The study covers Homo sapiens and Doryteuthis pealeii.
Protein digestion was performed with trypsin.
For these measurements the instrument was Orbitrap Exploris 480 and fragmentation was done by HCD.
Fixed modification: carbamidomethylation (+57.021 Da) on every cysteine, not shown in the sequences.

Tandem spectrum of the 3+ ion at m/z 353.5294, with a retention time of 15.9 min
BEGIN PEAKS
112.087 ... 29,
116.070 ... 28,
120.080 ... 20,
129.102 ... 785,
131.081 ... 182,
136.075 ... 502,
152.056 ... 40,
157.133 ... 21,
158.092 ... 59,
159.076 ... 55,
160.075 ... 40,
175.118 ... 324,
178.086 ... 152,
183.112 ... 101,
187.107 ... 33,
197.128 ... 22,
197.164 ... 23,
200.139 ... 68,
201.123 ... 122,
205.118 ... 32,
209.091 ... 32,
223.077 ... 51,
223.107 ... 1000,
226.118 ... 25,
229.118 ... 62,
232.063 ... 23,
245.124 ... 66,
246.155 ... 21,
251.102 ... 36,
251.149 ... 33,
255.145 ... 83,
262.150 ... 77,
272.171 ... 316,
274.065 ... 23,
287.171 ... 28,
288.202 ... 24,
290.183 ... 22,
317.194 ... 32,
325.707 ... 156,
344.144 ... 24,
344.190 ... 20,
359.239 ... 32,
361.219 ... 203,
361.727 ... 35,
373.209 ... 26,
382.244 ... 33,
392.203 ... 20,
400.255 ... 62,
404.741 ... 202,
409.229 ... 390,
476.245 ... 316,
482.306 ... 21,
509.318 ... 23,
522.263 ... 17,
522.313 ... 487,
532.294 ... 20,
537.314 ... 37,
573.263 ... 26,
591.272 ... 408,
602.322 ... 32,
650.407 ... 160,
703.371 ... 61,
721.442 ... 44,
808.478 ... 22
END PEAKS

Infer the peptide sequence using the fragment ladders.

From precursor m/z 353.5294 and charge 3+, the neutral mass comes to 1057.566 Da.

y ladder (C-terminus first), start = water + proton (19.018):
y1 175.118: +156.100 = R
y2 272.171: +97.053 = P
y3 409.229: +137.058 = H
y4 522.313: +113.084 = L/I
y5 650.407: +128.094 = K
y6 721.442: +71.035 = A
y7 808.478: +87.036 = S
From: last y ion; to: whole peptide (MH+); difference: 250.10 = maybe S + Y; order not shown

Sequence with mass gaps: <250.10>SAKLHPR. Read L as L or I.

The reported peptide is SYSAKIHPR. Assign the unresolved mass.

SY accounts for the 250.10 gap (calc. 250.095).
Its calculated mass is 1057.567 Da, and the precursor gives 1057.566.

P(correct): 99%
Peaks accounted for:
175.118 y1
272.171 y2
409.229 y3
205.118 y3 2+
522.313 y4
650.407 y5
325.707 y5 2+
721.442 y6
808.478 y7
404.741 y7 2+
251.102 b2
158.092 y1-NH3
255.145 y2-NH3
392.203 y3-NH3
317.194 y5-NH3 2+
223.107 a2
131.081 internal SA-CO
159.076 internal SA
200.139 internal AK
251.149 internal IH
287.171 internal SAK
400.255 internal SAKI
112.087 immonium R-NH3
136.075 immonium Y